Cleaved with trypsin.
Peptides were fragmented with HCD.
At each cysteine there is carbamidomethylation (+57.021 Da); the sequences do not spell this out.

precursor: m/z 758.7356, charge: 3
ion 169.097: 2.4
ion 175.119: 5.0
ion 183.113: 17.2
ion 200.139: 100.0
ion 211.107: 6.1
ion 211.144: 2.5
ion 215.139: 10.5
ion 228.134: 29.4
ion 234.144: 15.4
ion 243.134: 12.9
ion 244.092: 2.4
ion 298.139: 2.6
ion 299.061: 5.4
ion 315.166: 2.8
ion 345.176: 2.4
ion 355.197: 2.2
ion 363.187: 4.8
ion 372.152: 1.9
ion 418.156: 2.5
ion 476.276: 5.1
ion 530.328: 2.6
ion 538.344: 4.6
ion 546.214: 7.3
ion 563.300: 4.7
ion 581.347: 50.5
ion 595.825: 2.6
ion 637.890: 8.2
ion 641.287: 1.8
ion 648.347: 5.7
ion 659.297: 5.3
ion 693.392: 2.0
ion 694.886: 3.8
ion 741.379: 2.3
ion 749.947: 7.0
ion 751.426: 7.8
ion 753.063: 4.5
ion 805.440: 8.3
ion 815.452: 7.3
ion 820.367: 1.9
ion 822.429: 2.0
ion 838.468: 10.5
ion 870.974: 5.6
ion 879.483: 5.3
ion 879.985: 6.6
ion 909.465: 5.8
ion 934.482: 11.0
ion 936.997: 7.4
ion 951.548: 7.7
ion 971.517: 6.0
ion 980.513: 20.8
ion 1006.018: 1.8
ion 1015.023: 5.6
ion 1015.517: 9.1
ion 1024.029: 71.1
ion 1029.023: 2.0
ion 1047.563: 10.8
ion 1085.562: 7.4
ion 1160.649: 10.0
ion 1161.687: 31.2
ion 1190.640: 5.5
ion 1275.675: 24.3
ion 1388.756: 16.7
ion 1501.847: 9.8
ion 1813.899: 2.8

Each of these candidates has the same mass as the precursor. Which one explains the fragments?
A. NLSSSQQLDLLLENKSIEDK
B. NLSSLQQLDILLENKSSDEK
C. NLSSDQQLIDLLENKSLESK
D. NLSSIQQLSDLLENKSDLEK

Chosen: C (NLSSDQQLIDLLENKSLESK). Count of matched b and y ions: 5 for A, 6 for B, 20 for C and 6 for D.

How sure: 99%
Labelled peaks: 200.139 a2, 1024.029 y18^2, 228.134 b2, 1275.675 y11, 980.513 y17^2, 1388.756 y12, 234.144 y2, 934.482 y8, 1047.563 y9, 1160.649 y10, 1501.847 y13, 1015.517 y18-17^2, 805.440 y7, 751.426 y13^2, 936.997 y16^2, 815.452 y14^2, 879.985 y15^2+i, 211.107 b2-17, 971.517 y17-18^2, 1015.023 y18-18^2, 870.974 y15-17^2, 879.483 y15^2, 476.276 y4, 363.187 y3, 563.300 y5, 694.886 y12^2, 315.166 b3, 298.139 b3-17, 418.156 SSDQ internal, 345.176 y3-18, 244.092 DQ internal, 372.152 DQQ internal
Probable co-eluting peptide: ELLPLIYHHLLR/2 at m/z 758.95, with 175.119 y1, 243.134 b2, 538.344 y4, 838.468 y6, 951.548 y7, 1161.687 y9